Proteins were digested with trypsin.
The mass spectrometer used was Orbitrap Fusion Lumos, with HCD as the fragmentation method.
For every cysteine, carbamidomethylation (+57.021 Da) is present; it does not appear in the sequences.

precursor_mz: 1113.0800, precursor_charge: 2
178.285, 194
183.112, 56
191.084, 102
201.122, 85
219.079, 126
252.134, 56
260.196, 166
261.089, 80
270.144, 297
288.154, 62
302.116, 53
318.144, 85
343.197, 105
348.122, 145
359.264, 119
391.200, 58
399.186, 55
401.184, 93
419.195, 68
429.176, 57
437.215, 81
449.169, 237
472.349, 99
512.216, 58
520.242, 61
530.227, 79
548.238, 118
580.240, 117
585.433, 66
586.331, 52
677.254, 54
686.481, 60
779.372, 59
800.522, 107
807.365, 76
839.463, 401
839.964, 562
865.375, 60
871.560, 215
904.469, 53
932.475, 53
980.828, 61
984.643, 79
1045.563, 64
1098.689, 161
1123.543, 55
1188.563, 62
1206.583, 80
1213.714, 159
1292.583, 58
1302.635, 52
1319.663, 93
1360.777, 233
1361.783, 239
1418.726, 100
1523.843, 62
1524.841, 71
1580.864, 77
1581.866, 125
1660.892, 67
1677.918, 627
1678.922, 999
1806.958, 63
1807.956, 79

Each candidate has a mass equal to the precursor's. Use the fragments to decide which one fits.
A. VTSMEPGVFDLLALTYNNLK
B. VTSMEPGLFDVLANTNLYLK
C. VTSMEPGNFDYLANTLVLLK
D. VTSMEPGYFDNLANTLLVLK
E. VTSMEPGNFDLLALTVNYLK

Answer: D
Number of matched b and y ions: 10 for A, 10 for B, 16 for C, 21 for D and 10 for E.

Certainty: almost certain, 99%
Peak annotations: b2-H2O = 183.112, internal SM-CO = 191.084, b2 = 201.122, internal SM = 219.079, y2 = 260.196, internal ME = 261.089, b3-H2O = 270.144, b3 = 288.154, internal PGY = 318.144, internal SME = 348.122, y3 = 359.264, a4 = 391.200, b4-H2O = 401.184, b4 = 419.195, internal TSME = 449.169, y4 = 472.349, a5 = 520.242, b5-H2O = 530.227, b5 = 548.238, internal PGYFD = 580.240, y5 = 585.433, y6 = 686.481, y7 = 800.522, y15++ = 839.463, y15++ 13C = 839.964, b8 = 865.375, y8 = 871.560, y9 = 984.643, y10 = 1098.689, y11 = 1213.714, y12 = 1360.777, y12 13C = 1361.783, y13 = 1523.843, y13 13C = 1524.841, y14 = 1580.864, y14 13C = 1581.866, y15-NH3 = 1660.892, y15 = 1677.918, y15 13C = 1678.922, y16 = 1806.958, y16 13C = 1807.956